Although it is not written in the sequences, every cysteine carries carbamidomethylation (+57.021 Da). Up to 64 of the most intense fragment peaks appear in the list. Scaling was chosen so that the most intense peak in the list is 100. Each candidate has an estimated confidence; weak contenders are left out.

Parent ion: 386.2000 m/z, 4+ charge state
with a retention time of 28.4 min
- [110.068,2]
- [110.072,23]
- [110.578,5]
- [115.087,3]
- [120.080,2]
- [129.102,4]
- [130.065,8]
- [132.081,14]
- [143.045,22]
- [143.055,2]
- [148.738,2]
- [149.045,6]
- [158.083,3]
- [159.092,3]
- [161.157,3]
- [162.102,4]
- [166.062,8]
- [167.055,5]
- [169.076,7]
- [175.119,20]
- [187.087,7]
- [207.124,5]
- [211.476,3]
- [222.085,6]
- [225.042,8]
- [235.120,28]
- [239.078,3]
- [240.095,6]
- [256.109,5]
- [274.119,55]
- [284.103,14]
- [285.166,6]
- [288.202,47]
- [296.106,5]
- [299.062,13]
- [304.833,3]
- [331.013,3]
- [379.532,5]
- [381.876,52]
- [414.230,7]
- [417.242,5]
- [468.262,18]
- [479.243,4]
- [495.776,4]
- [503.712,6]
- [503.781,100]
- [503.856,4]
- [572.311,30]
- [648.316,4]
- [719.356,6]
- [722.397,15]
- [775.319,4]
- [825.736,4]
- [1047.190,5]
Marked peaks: y1 +R at 175.12, y2 +L at 288.20, y3 +E at 417.24, y6 +PAH at 722.40, y8 2+ +GR at 468.26, y9 2+ +A at 503.78, y10 2+ +H at 572.31, y10 3+ at 381.88, y11 3+ +P at 414.23, b2-H2O at 284.10, a2 at 274.12, int(PH-CO) at 207.12, int(PH) at 235.12, int(AGR) at 285.17, immonium H at 110.07, immonium W at 159.09
Sequence: DWPHAGRPAHELR
Confidence: firm, 99%
Modified residues: none; Molecular formula: C68H100N24O18; Monoisotopic mass: 1540.7647 Da; Intensity explained: 67%; Protein match: tRNA-splicing endonuclease subunit Sen34 (TSEN34, Q9BSV6); Residues: 208-220; Precursor neutral mass: 1540.771 Da; Stretches of unproven order: D1-W2, G6-R7, P8-H10

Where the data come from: The sample material stems from Homo sapiens. The digesting enzyme was trypsin. Fragmentation mode: HCD.